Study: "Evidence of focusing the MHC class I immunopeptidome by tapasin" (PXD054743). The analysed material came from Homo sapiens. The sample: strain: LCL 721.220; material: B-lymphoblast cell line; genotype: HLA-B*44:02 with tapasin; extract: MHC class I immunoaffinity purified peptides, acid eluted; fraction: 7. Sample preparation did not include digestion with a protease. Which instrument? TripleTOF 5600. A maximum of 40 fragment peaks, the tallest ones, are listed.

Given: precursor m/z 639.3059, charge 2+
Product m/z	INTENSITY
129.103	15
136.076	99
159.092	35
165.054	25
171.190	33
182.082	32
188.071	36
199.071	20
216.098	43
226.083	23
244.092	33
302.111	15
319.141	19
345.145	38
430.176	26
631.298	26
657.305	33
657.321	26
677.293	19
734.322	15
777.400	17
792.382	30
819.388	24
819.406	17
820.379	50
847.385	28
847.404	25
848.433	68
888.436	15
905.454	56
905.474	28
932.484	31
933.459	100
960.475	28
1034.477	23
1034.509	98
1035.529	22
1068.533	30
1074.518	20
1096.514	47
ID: NEWARYLYY
Confidence in the match: almost certain, 99%
Formula: C62H80N14O16 | Monoisotopic mass: 1276.5877 Da | Mass error: +7.5 ppm | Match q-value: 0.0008 | Organism: Homo sapiens | Stretches of unproven order: N1-E2
Fragment assignments: 933.459 b7, 136.076 Y immonium, 1034.509 y7, 848.433 y6, 820.379 b6, 1096.514 b8, 216.098 a2, 345.145 y2, 159.092 W immonium, 244.092 b2, 657.305 b5, 182.082 y1, 1068.533 a8, 792.382 a6, 430.176 b3, 226.083 b2-H2O, 777.400 y5